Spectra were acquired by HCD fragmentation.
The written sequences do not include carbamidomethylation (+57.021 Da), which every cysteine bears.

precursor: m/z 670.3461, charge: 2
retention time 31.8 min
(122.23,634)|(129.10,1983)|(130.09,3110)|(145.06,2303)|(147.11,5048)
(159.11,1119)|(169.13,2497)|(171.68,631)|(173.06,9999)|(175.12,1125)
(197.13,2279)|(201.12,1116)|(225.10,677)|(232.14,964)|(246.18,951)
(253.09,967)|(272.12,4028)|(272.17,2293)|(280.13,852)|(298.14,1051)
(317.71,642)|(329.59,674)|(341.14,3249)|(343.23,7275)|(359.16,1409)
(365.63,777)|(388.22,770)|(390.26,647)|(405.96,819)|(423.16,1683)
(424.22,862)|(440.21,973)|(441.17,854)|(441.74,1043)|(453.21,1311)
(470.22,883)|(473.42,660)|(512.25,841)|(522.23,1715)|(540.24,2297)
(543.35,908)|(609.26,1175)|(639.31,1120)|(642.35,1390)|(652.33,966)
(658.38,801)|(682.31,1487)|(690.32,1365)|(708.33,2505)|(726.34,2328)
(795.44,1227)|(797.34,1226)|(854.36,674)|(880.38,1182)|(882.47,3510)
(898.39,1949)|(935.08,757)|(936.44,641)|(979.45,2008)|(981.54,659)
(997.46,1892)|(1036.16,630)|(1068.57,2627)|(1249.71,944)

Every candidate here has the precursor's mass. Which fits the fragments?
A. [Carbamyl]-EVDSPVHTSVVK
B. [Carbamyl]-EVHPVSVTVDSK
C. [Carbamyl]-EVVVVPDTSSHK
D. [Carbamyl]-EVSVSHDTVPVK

D
A count of matched b and y ions gives 5 for A, 4 for B, 5 for C and 17 for D.

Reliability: 99%
Marked peaks: 129.10: y1-H2O | 130.09: y1-NH3 | 145.06: a1 | 147.11: y1 | 169.13: int. VP-CO | 173.06: b1 | 197.13: int. VP | 201.12: int. TV | 225.10: int. SH | 246.18: y2 | 253.09: int. HD | 272.12: b2 | 341.14: b3-H2O | 343.23: y3 | 359.16: b3 | 440.21: b4-H2O | 441.17: int. SHDT | 441.74: y8^2 | 453.21: int. HDTV | 543.35: y5 | 658.38: y6 | 682.31: b6 | 795.44: y7 | 797.34: b7 | 880.38: b8-H2O | 882.47: y8 | 898.39: b8 | 979.45: b9-H2O | 981.54: y9 | 997.46: b9 | 1068.57: y10